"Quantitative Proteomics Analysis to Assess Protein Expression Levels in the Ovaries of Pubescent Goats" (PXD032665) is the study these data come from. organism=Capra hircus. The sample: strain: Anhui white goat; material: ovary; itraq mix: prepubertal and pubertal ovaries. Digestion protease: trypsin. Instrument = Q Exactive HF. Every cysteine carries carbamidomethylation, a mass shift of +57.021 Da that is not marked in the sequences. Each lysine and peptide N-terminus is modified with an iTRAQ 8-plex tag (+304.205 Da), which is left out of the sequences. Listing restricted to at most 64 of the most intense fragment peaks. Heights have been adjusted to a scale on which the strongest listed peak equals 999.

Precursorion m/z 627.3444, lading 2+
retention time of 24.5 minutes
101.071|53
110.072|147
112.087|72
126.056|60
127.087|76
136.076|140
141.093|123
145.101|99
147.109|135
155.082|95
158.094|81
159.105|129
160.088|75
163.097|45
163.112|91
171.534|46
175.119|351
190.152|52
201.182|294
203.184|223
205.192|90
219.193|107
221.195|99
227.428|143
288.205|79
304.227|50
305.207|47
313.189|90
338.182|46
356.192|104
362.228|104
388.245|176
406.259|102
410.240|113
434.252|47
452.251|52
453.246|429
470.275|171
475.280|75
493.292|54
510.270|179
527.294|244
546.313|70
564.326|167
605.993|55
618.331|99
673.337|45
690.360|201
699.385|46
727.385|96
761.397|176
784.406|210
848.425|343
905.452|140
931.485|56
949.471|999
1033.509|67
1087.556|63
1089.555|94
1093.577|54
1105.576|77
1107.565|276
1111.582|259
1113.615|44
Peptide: TSAYGPPTR, probability 0.99
PTMs: only the fixed ones
Theoretical neutral mass: 1252.6719 Da
Share of listed intensity explained: 40%
Cleavages seen: 6 of 8
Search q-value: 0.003
Measured neutral mass: 1252.674 Da
Stretches of unproven order: P6-T8
Peak annotations:
112.087  Imm-R-NH3
136.076  Imm-Y
158.094  y1-NH3
175.119  y1
356.192  y3-NH3
406.259  b1
453.246  y4-NH3
470.275  y4
475.280  b2-H2O
493.292  b2
510.270  y5-NH3
527.294  y5
546.313  b3-H2O
564.326  b3
618.331  parent-H2O++
673.337  y6-NH3
690.360  y6
727.385  b4
761.397  y7
784.406  b5
848.425  y8